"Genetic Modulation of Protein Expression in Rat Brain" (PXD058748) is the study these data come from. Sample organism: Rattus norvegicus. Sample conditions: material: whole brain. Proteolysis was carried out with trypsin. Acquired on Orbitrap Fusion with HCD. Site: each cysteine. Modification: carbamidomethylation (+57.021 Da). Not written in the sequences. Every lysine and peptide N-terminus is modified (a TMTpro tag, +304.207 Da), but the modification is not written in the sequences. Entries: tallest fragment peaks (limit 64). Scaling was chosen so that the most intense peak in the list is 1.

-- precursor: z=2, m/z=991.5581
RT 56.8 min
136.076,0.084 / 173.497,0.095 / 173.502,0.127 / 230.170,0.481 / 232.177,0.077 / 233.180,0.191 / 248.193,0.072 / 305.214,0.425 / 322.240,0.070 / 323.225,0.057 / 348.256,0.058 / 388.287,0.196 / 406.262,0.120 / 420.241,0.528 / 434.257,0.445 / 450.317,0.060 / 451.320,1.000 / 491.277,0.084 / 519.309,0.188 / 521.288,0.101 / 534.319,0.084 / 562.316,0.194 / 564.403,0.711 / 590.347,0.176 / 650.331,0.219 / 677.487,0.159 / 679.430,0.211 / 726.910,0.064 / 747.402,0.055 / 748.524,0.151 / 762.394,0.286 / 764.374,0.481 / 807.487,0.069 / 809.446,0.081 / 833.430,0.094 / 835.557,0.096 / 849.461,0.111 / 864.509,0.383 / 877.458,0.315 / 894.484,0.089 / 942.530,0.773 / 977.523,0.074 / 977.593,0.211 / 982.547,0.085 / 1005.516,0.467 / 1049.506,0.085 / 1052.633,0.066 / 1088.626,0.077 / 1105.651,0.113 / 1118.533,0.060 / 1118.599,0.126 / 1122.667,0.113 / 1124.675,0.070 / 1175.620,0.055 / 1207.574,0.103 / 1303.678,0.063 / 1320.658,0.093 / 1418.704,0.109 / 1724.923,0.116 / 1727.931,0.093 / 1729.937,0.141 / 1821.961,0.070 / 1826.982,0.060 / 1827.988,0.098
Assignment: ESENIQLGQDLK
How sure: firm, 99%
Molecular formula: C73[13C]14H146N18[15N]4O29; Calculated monoisotopic mass: 1981.0977 Da; Bonds covered: 11 of 11; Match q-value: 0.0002; Neutral mass: 1981.102 Da
Fragment matches: 305.214 (cleaved tag); 406.262 (a1); 434.257 (b1); 451.320 (y1); 521.288 (b2); 564.403 (y2); 650.331 (b3); 679.430 (y3); 764.374 (b4); 807.487 (y4); 849.461 (a5); 864.509 (y5); 877.458 (b5); 977.523 (a6); 977.593 (y6); 982.547 (parent-H2O^2); 1005.516 (b6); 1088.626 (y7-NH3); 1105.651 (y7); 1118.599 (b7); 1175.620 (b8); 1303.678 (b9); 1418.704 (b10)